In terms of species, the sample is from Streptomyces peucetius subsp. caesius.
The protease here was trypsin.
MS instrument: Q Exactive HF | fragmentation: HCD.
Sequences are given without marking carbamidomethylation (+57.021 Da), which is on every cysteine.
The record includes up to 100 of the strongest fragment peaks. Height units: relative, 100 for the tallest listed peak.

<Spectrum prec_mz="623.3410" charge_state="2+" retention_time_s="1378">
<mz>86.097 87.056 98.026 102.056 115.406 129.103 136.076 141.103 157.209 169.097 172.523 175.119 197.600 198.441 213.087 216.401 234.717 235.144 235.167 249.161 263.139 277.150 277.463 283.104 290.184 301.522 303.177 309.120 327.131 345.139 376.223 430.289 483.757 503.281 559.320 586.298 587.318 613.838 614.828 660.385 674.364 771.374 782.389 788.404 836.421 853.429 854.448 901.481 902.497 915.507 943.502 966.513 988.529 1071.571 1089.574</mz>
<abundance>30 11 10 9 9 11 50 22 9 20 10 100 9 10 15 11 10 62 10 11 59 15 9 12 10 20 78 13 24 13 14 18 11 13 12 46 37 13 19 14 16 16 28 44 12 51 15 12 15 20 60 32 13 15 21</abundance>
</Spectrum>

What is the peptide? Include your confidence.
1. VYLAGRPGEQR	99%

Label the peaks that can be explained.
[(175.119, "y1"), (303.177, "y2"), (235.144, "a2"), (943.502, "b9"), (263.139, "b2"), (853.429, "y8-NH3"), (136.076, "Y immonium"), (586.298, "y5"), (966.513, "y9-NH3"), (86.097, "L/I immonium"), (782.389, "y7-NH3"), (915.507, "a9"), (614.828, "p-NH3++"), (376.223, "b3"), (660.385, "b6"), (483.757, "y9-NH3++"), (102.056, "E immonium")]
Probably co-isolated: ETNLNNNSALR (2+, m/z 623.31): b3 345.139, y6 674.364, y7 788.404, y8 901.481